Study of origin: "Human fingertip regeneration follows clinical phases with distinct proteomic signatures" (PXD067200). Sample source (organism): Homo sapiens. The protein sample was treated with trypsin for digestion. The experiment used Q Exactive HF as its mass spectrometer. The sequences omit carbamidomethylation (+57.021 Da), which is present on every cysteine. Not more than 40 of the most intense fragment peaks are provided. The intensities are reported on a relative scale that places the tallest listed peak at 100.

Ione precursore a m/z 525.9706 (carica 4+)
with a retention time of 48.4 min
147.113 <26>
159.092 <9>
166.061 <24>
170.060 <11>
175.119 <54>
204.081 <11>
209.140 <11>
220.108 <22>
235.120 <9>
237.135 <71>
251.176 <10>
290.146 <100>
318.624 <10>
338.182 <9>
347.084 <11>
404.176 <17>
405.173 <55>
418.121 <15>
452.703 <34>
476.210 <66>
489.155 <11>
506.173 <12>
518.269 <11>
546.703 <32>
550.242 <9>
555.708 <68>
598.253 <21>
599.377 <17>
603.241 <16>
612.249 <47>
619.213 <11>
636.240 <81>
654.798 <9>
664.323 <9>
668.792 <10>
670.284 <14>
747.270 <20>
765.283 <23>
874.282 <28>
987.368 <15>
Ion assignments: 175.119 -> y1; 290.146 -> y2; 405.173 -> y3; 476.210 -> y4; 636.240 -> y5; 318.624 -> y5++; 765.283 -> y6; 237.135 -> b2; 338.182 -> b3; 555.708 -> b9++; 612.249 -> b10++; 668.792 -> b11++; 619.213 -> y5-NH3; 747.270 -> y6-H2O; 546.703 -> b9-H2O++; 603.241 -> b10-H2O++; 209.140 -> a2
Likeliest peptide: VHTE[Methyl]CCHGDLLECADDR, weak; VHTECCHGD[Methyl]LLECADDR, very weak
The fragments leave the site open.
Source protein: Albumin (ALB, P02768)
Protein positions: 265-281
Measured neutral mass: 2099.853 Da